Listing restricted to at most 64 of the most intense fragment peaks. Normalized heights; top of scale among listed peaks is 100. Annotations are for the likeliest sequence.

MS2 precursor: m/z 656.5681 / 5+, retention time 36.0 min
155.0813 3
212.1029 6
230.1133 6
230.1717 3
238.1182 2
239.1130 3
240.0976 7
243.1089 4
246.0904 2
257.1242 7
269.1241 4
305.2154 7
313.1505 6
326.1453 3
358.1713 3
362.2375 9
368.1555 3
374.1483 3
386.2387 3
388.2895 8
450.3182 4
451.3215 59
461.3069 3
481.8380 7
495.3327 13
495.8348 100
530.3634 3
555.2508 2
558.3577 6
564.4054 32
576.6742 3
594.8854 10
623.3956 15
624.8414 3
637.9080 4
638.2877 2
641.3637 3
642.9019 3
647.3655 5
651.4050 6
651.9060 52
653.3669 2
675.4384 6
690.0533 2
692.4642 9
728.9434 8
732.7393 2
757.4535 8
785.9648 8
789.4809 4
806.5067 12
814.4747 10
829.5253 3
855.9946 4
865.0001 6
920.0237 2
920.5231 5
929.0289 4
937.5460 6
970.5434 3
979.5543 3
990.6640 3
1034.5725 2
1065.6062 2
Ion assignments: 155.0813 internal GP; 212.1029 internal GGP; 230.1133 internal TQ; 243.1089 internal NQ; 246.0904 internal MN; 257.1242 internal QQ; 269.1241 internal GGPG; 305.2154 cleaved tag; 313.1505 internal PTGG; 326.1453 internal PGGGG; 358.1713 internal QTQ; 362.2375 b1; 374.1483 internal QMN; 451.3215 y1; 495.8348 b4++; 530.3634 a3; 558.3577 b3; 564.4054 y2; 594.8854 b6++; 623.3956 b7++; 642.9019 b8-H2O++; 651.9060 b8++; 675.4384 y3-NH3; 692.4642 y3; 728.9434 b10++; 757.4535 b11++; 785.9648 b12++; 789.4809 y4-NH3; 806.5067 y4; 814.4747 b13++; 855.9946 b14-H2O++; 865.0001 b14++; 920.0237 b15-H2O++; 920.5231 y5-NH3; 929.0289 b15++; 937.5460 y5; 970.5434 b16-H2O++; 979.5543 b16++; 990.6640 b4; 1034.5725 b17-H2O++; 1065.6062 y6
Proposed sequence: [+304.2071]-GPVK[+304.2071]PTGGPGGGGTQTQQQMNQLK[+304.2071], confident, 99%
Mods: a TMTpro tag on the N-terminus, a TMTpro tag on K4 and a TMTpro tag on K24; Formula: C122[13C]21H239N35[15N]6O43S; Calculated mass: 3277.8023 Da; Share of listed intensity explained: 83%; Bonds covered: 19 of 23; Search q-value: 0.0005; Source protein: Probable ATP-dependent RNA helicase DDX6 (DDX6, P26196); Residues: 23-46; Species: Homo sapiens; Observed mass: 3277.804 Da; Order not fixed by the main ion series: P2-V3, P5-T6, P9-G10

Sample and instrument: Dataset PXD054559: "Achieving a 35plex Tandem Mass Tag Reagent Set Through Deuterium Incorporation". The analysed material came from Homo sapiens. Conditions of this sample: material: cells. The proteins were cleaved with trypsin. Fragmentation method: HCD.